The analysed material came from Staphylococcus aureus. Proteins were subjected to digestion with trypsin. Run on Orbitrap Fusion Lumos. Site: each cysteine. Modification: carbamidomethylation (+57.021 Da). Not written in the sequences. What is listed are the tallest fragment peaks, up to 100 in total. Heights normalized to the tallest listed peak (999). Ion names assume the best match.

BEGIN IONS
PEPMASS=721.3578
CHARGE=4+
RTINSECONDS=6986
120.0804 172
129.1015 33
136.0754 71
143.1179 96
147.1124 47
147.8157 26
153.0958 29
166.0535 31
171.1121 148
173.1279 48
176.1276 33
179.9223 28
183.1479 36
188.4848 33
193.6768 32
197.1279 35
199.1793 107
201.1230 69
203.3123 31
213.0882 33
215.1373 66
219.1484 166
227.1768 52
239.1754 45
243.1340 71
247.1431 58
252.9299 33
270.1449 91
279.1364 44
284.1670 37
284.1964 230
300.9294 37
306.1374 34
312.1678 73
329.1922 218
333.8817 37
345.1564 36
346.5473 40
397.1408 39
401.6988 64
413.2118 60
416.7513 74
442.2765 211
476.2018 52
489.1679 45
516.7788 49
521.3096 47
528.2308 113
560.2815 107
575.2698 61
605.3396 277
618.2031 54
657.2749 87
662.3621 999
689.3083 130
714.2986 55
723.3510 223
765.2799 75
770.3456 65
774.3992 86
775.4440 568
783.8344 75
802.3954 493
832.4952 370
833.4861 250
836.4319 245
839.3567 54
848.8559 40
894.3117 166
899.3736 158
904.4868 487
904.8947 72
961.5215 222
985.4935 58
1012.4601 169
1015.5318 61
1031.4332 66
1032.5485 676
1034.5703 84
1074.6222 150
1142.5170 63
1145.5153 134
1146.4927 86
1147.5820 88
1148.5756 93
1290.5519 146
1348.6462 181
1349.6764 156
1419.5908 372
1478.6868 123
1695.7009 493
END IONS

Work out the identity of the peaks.
147.11 is y1, 832.50 is y7, 416.75 is y7^2+, 961.52 is y8, 1074.62 is y9, 476.20 is b4, 575.27 is b5, 689.31 is b7, 345.16 is b7^2+, 802.40 is b8, 401.70 is b8^2+, 1290.55 is b12, 1419.59 is b13, 783.83 is b14^2+, 1695.70 is b15, 904.89 is b16^2+, 129.10 is y1-H2O, 605.34 is y5-NH3, 279.14 is b5-H2O^2+, 839.36 is b15-H2O^2+, 774.40 is a8, 489.17 is internal PEDM(+15.99), 618.20 is internal PEDM(+15.99)E, 765.28 is internal PEDM(+15.99)EF, 120.08 is imm. F

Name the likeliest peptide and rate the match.
  SHHNVGGLPEDM(+15.99)EFELIEPINTLFK (98%)
Probably co-isolated: GLLLSSIESNDPVLYFEHK/3 at m/z 721.04, with 171.11 is b2, 284.20 is b3, 413.21 is y3, 560.28 is y4, 836.43 is y6, 1032.55 is y8, 1147.58 is y9, 1348.65 is y11